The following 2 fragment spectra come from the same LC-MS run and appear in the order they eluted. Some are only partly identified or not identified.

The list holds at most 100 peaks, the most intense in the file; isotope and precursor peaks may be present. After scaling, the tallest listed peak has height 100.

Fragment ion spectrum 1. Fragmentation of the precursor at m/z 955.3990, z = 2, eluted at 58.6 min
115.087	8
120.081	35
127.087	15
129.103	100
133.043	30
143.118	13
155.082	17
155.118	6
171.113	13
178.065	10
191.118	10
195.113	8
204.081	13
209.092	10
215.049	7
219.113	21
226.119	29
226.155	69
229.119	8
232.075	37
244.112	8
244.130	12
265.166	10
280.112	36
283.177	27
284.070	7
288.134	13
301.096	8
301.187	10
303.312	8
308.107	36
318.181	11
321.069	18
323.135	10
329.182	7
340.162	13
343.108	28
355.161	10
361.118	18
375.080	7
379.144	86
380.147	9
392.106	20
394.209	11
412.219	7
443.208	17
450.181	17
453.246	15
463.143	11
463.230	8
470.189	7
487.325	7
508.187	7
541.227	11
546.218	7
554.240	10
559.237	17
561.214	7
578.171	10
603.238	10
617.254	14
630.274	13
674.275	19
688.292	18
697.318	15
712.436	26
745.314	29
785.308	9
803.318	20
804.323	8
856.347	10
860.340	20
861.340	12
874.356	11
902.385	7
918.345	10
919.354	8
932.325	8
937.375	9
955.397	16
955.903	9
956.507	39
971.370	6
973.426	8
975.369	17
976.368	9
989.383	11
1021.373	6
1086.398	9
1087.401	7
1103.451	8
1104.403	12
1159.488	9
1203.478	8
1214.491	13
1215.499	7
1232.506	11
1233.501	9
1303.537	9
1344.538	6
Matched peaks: -
Top hit: unassigned

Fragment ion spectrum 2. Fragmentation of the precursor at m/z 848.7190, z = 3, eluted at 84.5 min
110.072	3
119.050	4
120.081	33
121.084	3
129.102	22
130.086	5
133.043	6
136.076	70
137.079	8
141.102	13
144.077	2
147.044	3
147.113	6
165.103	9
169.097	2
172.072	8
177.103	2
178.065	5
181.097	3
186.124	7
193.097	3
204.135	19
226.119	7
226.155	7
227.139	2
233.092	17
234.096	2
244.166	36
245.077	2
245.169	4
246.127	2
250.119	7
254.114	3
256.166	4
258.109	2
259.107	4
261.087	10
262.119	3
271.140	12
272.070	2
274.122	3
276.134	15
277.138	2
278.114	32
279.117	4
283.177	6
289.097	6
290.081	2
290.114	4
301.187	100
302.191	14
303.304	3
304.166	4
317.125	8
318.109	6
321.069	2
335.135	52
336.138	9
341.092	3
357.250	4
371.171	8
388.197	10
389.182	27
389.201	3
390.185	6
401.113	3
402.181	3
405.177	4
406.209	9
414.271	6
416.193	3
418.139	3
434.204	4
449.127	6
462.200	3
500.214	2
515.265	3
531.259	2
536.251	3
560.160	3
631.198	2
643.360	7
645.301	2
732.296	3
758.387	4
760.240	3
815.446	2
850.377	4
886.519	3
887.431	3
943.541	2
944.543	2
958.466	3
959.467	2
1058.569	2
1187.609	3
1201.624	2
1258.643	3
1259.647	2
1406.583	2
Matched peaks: y1 at 147.113 | y2 at 244.166 | y3 at 357.250 | y8 at 943.541 | y9 at 1058.569 | y10 at 1187.609 | y11 at 1258.643 | b2 at 278.114 | b3 at 335.135 | b4 at 434.204 | y1-H2O at 129.102 | y1-NH3 at 130.086 | y2-H2O at 226.155 | y2-NH3 at 227.139 | b2-NH3 at 261.087 | b3-H2O at 317.125 | b3-NH3 at 318.109 | b4-H2O at 416.193 | a2 at 250.119 | a4 at 406.209 | NGV internal at 271.140 | GAC[Carbamidomethyl] internal at 289.097 | GVF internal at 304.166 | GAC[Carbamidomethyl]L internal at 402.181 | FQE internal at 405.177 | QEC[Carbamidomethyl] internal at 418.139 | C[Carbamidomethyl]C[Carbamidomethyl]Q internal at 449.127 | imm F at 120.081 | imm C(cam) at 133.043 | imm Y at 136.076 | imm F isotope at 121.084 | imm Y isotope at 137.079 | y2 isotope at 245.169 | b2 isotope at 279.117 | b3 isotope at 336.138 | y8 isotope at 944.543 | y11 isotope at 1259.647
Top hit: YNGVFQEC[Carbamidomethyl]C[Carbamidomethyl]QAEDK[Carbamidomethyl]GAC[Carbamidomethyl]LLPK
P(correct): 0.65
Lower-ranked matches: YNGVFQEC[Carbamidomethyl]C[Carbamidomethyl]QAEDKGAC[Carbamidomethyl]LLPK[Carbamidomethyl], 0.05
The fragments leave the site open.

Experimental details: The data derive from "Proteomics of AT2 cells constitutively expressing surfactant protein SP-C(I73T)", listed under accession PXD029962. The sample under study is from Mus musculus. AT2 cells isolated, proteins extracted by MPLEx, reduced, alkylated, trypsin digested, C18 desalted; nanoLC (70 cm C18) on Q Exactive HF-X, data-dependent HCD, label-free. Recorded for this sample: strain: C57BL/6J; material: isolated lung alveolar type 2 cells; genotype: wild type (WT/CreERT). For digestion, trypsin was used. Fragmentation type: HCD.